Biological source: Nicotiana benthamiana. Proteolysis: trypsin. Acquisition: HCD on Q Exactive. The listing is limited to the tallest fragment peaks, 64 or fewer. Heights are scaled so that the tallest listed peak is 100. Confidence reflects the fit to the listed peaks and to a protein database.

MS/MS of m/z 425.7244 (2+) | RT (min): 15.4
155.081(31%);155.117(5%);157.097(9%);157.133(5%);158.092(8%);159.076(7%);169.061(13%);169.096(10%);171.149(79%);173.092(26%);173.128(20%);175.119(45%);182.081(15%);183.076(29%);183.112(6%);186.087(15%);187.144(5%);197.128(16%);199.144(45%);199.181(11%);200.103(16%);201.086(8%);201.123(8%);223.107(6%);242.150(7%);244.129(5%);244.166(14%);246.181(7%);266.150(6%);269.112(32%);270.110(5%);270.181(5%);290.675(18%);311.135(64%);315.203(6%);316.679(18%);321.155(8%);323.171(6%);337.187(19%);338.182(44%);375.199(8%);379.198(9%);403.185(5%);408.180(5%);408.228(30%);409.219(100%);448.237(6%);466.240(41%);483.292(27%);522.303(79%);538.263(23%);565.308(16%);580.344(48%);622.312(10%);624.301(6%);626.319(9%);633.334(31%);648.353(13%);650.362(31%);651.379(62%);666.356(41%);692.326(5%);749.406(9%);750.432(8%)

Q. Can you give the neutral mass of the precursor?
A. 849.434 Da, i.e. (m/z − 1.00728) × 2.

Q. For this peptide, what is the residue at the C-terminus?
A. R = arginine.

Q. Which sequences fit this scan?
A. EAQLAYR (near certain, 99%)

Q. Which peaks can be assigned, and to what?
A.
| m/z | ion |
|---|---|
| 158.09 | y1-NH3 |
| 173.09 | a2 |
| 175.12 | y1 |
| 183.08 | b2-H2O |
| 201.09 | b2 |
| 311.14 | b3-H2O |
| 321.16 | y2-NH3 |
| 338.18 | y2 |
| 409.22 | y3 |
| 522.30 | y4 |
| 633.33 | y5-NH3 |
| 650.36 | y5 |
Likely also present: VVAPPAAPK (2+), giving b2 199.14, y2 244.17, b3 270.18, y3 315.20, y5 483.29, y6 580.34, y7 651.38